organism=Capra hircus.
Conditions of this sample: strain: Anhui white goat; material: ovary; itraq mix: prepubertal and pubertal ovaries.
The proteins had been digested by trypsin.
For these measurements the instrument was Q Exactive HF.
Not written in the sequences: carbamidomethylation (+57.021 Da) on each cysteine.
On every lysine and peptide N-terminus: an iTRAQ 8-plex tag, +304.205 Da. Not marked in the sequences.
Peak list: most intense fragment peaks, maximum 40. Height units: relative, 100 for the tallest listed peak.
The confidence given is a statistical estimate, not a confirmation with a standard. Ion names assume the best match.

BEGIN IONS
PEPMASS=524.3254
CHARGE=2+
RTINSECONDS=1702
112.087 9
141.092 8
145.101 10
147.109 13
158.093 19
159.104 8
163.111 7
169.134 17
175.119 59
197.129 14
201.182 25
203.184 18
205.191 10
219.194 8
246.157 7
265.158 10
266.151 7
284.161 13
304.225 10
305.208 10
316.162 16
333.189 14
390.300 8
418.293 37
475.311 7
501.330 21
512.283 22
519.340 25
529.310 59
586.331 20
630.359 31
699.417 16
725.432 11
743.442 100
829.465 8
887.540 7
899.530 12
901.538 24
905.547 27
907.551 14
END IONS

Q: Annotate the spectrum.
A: 175.119 = y1, 246.157 = y2, 333.189 = y3, 529.310 = y5, 265.158 = y5++, 630.359 = y6, 418.293 = b1, 519.340 = b2, 158.093 = y1-NH3, 316.162 = y3-NH3, 512.283 = y5-NH3, 501.330 = b2-H2O, 390.300 = a1, 169.134 = internal PV-CO, 197.129 = internal PV, 266.151 = internal PVS-H2O, 284.161 = internal PVS, 112.087 = imm R-NH3

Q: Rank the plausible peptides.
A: LTPVSAR (0.95)

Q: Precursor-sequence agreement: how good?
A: -2.7 ppm, based on a calculated m/z of 524.3268.

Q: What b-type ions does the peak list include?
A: b1 and b2.